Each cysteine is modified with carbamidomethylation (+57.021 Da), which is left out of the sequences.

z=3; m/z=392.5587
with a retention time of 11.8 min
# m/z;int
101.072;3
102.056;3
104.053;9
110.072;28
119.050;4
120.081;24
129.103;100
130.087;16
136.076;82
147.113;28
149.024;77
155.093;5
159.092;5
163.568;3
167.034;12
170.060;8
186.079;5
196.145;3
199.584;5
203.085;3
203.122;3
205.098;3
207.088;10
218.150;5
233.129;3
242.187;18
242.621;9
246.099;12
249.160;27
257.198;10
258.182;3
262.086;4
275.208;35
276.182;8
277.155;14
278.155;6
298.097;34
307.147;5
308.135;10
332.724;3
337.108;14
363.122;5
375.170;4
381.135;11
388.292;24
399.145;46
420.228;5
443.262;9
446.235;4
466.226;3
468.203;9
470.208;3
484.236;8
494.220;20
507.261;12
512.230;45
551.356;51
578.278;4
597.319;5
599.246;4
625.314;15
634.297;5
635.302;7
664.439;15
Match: HCTLLYLKK
ID confidence: almost certain, 99%
Also possible: nothing close
Calculated mass: 1174.6533 Da | Error: +0.9 ppm | Matched intensity: 67% | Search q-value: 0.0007 | Protein's organism: Plasmodium falciparum | Residues whose order the peaks leave open: H1-C2
Annotation:
110.072 → imm H
129.103 → y1-H2O
130.087 → y1-NH3
136.076 → imm Y
147.113 → y1
242.187 → internal LK
249.160 → internal LY-CO
257.198 → y2-H2O
258.182 → y2-NH3
262.086 → internal CT
275.208 → y2
276.182 → y4++
277.155 → internal LY
298.097 → b2
332.724 → y5++
375.170 → internal CTL
381.135 → b3-H2O
388.292 → y3
399.145 → b3
484.236 → a4
494.220 → b4-H2O
512.230 → b4
551.356 → y4
597.319 → a5
625.314 → b5
664.439 → y5

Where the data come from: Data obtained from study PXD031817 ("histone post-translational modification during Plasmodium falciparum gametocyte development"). The sample under study is from Plasmodium falciparum 3D7. Experimental condition: strain: 3D7; material: gametocytes; extract: acid-extracted histones, in-gel digest. Enzyme used for proteolysis: trypsin. The peptides were measured on Q Exactive Plus.